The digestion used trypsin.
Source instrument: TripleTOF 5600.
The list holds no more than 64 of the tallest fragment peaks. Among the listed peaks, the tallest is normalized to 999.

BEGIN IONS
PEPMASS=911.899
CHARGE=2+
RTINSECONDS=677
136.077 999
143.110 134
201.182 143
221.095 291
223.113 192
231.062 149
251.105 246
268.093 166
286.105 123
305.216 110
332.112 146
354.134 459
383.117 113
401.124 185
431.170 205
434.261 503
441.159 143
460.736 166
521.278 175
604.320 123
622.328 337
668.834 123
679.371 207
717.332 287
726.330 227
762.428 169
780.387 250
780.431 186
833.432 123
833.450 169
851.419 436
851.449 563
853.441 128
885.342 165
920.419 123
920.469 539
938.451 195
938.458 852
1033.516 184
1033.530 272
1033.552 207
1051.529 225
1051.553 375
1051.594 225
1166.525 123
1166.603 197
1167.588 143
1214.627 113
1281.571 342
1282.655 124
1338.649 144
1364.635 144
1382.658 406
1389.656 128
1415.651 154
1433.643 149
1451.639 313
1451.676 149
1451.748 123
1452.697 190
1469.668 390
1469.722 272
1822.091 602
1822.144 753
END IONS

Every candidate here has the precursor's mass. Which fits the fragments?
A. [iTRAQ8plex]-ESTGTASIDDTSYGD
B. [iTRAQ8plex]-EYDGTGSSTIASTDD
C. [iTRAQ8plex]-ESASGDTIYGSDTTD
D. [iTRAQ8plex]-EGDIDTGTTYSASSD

A fits best. How many b and y ions match? 12 for A, 1 for B, 3 for C and 1 for D.

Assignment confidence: secure
Identified fragments: 354.134 y3 | 441.159 y4 | 885.342 y8 | 434.261 b1 | 521.278 b2 | 622.328 b3 | 780.387 b5 | 851.449 b6 | 938.458 b7 | 1051.553 b8 | 1166.603 b9 | 1382.658 b11 | 1469.668 b12 | 604.320 b3-H2O | 833.432 b6-H2O | 920.469 b7-H2O | 1033.552 b8-H2O | 1364.635 b11-H2O | 1451.676 b12-H2O | 231.062 internal-DD | 136.077 Y immonium